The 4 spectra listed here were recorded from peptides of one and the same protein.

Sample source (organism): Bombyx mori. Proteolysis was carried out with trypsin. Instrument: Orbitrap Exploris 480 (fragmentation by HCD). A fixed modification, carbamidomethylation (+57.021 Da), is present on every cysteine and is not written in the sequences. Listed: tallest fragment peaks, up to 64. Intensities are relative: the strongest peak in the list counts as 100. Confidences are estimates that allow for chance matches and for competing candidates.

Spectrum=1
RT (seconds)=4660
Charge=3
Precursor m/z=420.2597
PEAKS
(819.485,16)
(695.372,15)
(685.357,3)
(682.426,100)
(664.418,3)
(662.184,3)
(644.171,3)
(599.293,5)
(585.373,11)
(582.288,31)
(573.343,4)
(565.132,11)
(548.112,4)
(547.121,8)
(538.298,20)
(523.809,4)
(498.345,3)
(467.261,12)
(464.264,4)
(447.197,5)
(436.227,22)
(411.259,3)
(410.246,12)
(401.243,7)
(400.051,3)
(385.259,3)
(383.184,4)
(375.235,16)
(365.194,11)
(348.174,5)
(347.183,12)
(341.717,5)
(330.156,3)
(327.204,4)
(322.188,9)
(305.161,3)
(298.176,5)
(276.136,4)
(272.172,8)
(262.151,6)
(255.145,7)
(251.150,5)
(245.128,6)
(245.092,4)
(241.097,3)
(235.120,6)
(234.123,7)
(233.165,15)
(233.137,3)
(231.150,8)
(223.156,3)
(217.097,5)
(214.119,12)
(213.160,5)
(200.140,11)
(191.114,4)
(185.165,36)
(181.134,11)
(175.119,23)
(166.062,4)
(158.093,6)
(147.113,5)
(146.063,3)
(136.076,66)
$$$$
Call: LVNIHPSLLPR - near certain, 99%
Ion assignments:
175.119,y1
272.172,y2
385.259,y3
498.345,y4
585.373,y5
682.426,y6
341.717,y6^2
819.485,y7
410.246,y7^2
523.809,y9^2
573.343,y10^2
213.160,b2
327.204,b3
158.093,y1-NH3
255.145,y2-NH3
664.418,y6-H2O
401.243,y7-H2O^2
185.165,a2
298.176,PSL internal
365.194,NIH internal
411.259,PSLL internal
464.264,VNIH internal

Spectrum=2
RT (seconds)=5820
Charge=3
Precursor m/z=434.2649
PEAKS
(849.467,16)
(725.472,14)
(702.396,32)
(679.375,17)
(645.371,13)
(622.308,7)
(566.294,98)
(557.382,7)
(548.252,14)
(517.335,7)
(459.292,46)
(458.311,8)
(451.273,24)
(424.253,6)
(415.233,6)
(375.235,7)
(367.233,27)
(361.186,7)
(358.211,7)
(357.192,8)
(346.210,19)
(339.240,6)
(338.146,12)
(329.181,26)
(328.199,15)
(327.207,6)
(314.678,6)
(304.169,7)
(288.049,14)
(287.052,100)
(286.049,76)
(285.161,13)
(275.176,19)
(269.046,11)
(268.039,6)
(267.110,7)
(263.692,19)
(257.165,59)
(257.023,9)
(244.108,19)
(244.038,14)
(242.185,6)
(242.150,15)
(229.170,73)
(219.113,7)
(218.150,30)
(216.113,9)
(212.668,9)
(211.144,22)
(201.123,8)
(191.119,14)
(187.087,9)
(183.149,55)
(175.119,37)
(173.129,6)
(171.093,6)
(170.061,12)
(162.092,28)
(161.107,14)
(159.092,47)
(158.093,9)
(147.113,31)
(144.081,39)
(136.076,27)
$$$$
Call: IKPIFGWLQAK - near certain, 99%
Ion assignments:
147.113,y1
218.150,y2
346.210,y3
459.292,y4
645.371,y5
702.396,y6
849.467,y7
242.185,b2
339.240,b3
201.123,y2-NH3
328.199,y3-H2O
329.181,y3-NH3
314.678,y5-NH3^2
357.192,GWL internal
358.211,PIF internal
415.233,PIFG internal
159.092,imm W

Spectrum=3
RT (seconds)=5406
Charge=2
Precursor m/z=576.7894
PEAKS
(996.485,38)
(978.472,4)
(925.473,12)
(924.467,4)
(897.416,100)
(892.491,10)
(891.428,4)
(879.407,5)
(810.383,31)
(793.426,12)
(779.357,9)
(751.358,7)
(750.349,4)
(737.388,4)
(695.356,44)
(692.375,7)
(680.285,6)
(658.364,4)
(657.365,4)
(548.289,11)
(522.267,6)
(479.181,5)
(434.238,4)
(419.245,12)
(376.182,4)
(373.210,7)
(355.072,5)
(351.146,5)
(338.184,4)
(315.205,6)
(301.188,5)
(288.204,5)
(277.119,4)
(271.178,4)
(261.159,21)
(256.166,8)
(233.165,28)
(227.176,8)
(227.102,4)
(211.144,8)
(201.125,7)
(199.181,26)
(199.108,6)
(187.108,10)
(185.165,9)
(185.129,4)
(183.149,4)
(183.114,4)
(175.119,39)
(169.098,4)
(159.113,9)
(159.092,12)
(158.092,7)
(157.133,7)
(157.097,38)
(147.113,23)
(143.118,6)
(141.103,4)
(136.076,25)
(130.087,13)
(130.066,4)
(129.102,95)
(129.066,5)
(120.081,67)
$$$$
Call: GVVSDFEMLR - near certain, 99%
Ion assignments:
175.119,y1
288.204,y2
419.245,y3
548.289,y4
695.356,y5
810.383,y6
897.416,y7
996.485,y8
157.097,b2
256.166,b3
158.092,y1-NH3
271.178,y2-NH3
879.407,y7-H2O
129.102,a2
159.113,VS-CO internal
169.098,VS-H2O internal
187.108,VS internal
277.119,FE internal
479.181,SDFE internal
120.081,imm F
Looks chimeric with: LFVTGLPYSR (2+), giving b2 261.159, y4 522.267, y6 692.375, y7 793.426, y8 892.491

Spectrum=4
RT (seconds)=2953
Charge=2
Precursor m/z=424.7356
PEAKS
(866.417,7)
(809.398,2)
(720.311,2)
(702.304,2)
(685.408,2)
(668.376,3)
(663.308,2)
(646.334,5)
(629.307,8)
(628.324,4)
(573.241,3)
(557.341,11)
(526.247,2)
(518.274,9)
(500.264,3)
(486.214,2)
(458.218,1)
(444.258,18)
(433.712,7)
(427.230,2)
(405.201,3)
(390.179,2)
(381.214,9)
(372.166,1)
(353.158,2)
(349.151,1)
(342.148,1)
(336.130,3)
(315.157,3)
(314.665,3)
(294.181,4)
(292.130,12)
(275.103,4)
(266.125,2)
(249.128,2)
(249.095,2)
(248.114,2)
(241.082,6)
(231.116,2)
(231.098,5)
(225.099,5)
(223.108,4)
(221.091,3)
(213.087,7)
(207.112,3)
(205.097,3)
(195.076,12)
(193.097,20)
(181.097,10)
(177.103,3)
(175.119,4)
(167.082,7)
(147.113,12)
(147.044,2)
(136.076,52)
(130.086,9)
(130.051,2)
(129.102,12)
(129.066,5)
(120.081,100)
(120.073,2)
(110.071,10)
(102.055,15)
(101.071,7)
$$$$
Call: YQIPTAR - very likely, 95%
Ion assignments:
175.119,y1
444.258,y4
557.341,y5
292.130,b2
427.230,y4-NH3
668.376,y6-NH3
275.103,b2-NH3
101.071,imm Q
136.076,imm Y

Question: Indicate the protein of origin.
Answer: Trifunctional purine biosynthetic protein adenosine-3 (A0A8R1WJ54).

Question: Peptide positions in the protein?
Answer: YQIPTAR (118-124), IKPIFGWLQAK (709-719), GVVSDFEMLR (720-729), LVNIHPSLLPR (1267-1277).

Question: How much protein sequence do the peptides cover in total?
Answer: Out of 1364 residues, 39; that is 3%.